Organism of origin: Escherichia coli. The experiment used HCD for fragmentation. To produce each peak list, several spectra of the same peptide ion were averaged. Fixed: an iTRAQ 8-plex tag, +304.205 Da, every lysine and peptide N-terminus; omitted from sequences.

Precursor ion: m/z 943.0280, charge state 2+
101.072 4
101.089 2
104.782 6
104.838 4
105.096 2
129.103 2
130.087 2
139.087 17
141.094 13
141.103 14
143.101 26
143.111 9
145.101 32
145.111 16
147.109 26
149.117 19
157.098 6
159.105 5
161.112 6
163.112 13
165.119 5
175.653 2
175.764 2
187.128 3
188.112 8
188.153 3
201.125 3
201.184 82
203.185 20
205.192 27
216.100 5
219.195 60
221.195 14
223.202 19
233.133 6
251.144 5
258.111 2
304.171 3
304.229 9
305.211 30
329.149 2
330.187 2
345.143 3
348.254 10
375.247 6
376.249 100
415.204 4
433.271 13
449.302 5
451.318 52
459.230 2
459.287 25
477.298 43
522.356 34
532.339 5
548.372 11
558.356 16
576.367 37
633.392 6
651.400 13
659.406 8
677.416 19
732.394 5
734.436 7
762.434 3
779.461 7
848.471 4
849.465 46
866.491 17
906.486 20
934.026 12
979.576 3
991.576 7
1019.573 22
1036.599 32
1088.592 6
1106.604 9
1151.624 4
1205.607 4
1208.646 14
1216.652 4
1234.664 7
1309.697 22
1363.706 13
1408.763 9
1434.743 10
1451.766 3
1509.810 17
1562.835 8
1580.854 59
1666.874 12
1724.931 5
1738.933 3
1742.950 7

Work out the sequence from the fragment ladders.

The precursor at m/z 943.0280 with charge 2+ has a neutral mass of 1884.041 Da.

The y ladder begins at 19.018 (water plus a proton) and is read from the C-terminus:
y1 451.318: +432.300 = K(+304.21)
y2 522.356: +71.038 = A
y3 651.400: +129.044 = E
y4 779.461: +128.061 = Q
y5 866.491: +87.030 = S
y6 979.576: +113.085 = L/I
y7 1036.599: +57.023 = G
y8 1151.624: +115.025 = D
y9 1208.646: +57.022 = G
y10 1309.697: +101.051 = T
y11 1408.763: +99.066 = V
y12 1509.810: +101.047 = T
What is left from the last y ion to MH+: 375.24 = A with the terminal +304.21

Beginning at a proton (1.007), read the b ions from the N-terminus:
b1 376.249: +375.242 = A with the terminal +304.21
b2 477.298: +101.049 = T
b3 576.367: +99.069 = V
b4 677.416: +101.049 = T
b5 734.436: +57.020 = G
b6 849.465: +115.029 = D
b7 906.486: +57.021 = G
b8 1019.573: +113.087 = L/I
b9 1106.604: +87.031 = S
b10 1234.664: +128.060 = Q
b11 1363.706: +129.042 = E
b12 1434.743: +71.037 = A
Delta (MH+ - H2O - last b): 432.30 = K(+304.21)

The matched peptide reads ATVTGDGLSQEAK and has a calculated mass of 1884.041 Da. Caveat: nothing in these steps tells L from I.

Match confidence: 99%
Ion assignments: 101.07: imm Q, 201.13: internal TV, 216.10: internal SQ, 258.11: internal QE, 305.21: cleaved tag, 329.15: internal QEA, 345.14: internal SQE, 348.25: a1, 376.25: b1, 449.30: a2, 451.32: y1, 459.29: b2-H2O, 477.30: b2, 522.36: y2, 548.37: a3, 558.36: b3-H2O, 576.37: b3, 633.39: y3-H2O, 651.40: y3, 659.41: b4-H2O, 677.42: b4, 734.44: b5, 762.43: y4-NH3, 779.46: y4, 849.47: b6, 866.49: y5, 906.49: b7, 934.03: precursor-H2O(2+), 979.58: y6, 991.58: a8, 1019.57: b8, 1036.60: y7, 1088.59: b9-H2O, 1106.60: b9, 1151.62: y8, 1208.65: y9, 1216.65: b10-H2O, 1234.66: b10, 1309.70: y10, 1363.71: b11, 1408.76: y11, 1434.74: b12, 1509.81: y12